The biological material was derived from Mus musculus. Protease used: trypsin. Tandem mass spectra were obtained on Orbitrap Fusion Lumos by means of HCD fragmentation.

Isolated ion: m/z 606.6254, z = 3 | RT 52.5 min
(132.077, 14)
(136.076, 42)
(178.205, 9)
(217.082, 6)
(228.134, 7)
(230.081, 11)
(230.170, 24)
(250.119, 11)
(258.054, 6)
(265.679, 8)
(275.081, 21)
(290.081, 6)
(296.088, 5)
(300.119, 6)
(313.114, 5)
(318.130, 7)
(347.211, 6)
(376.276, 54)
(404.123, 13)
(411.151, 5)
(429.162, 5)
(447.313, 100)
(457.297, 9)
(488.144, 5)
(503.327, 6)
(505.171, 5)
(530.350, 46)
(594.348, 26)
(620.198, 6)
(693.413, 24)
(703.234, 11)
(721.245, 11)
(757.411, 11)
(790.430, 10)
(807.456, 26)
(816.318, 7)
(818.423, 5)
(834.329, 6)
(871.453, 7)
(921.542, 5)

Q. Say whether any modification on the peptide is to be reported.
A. Reportable modification: yes; carbamidomethylation on C2, oxidation on M11 and a TMT 6/10/11-plex tag on K13.

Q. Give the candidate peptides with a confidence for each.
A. NC(cam)ETDTLINYM(ox)AK(tmt)
How sure: secure
Other contenders: -

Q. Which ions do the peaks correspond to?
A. 447.313 = y2 | 376.276 = y1 | 530.350 = y3-CH4SO | 136.076 = imm Y | 594.348 = y3 | 807.456 = y5-CH4SO | 693.413 = y4-CH4SO | 230.170 = tag ion | 275.081 = b2 | 404.123 = b3 | 757.411 = y4 | 703.234 = b6-H2O | 721.245 = b6 | 816.318 = b7-H2O | 871.453 = y5 | 228.134 = int(IN) | 318.130 = int(TDT) | 300.119 = int(TDT-H2O) | 834.329 = b7 | 258.054 = b2-NH3 | 217.082 = int(TD) | 620.198 = b5 | 290.081 = int(C(cam)E) | 505.171 = b4 | 488.144 = b4-NH3

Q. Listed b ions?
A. b2, b3, b4, b5, b6 and b7.